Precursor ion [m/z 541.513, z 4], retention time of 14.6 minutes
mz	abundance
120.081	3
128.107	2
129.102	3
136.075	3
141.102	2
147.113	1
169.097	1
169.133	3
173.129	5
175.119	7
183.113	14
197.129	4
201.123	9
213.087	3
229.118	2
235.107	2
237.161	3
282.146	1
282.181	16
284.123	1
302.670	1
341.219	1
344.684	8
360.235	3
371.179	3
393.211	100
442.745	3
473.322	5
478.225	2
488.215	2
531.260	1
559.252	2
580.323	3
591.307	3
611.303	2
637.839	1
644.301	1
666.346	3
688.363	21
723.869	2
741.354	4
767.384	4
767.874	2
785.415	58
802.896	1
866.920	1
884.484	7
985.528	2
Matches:
1) APDFGAASDGDGDRNMIIGKR (fairly confident)
PTMs: none | Theoretical neutral mass: 2162.0175 Da | Backbone bonds with an ion: 13 of 20 | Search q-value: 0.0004 | From protein: phosphoglucomutase (alpha-D-glucose-1,6-bisphosphate-dependent) (LOC100838190, A0A0Q3JDL9) | Order not fixed by the main ion series: A1-P2, G12-I17, G19-K20
Peak annotations:
120.081 → imm(F)
141.102 → a2
169.097 → b2
175.119 → y1
237.161 → y4²⁺
284.123 → b3
360.235 → y3
473.322 → y4
488.215 → b5
531.260 → a6
559.252 → b6
580.323 → y10²⁺
637.839 → y11²⁺
666.346 → y12²⁺
723.869 → y13²⁺
767.384 → y14²⁺
802.896 → y15²⁺
866.920 → y17²⁺

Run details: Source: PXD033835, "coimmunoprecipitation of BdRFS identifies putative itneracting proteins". The specimen is from Brachypodium distachyon. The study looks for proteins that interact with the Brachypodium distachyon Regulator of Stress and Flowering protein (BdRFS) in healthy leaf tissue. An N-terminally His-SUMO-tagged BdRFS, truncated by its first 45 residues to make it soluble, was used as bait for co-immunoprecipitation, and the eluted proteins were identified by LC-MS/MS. Peptides were produced with trypsin as the protease. Fragmentation was carried out by HCD, with Q Exactive HF as the instrument.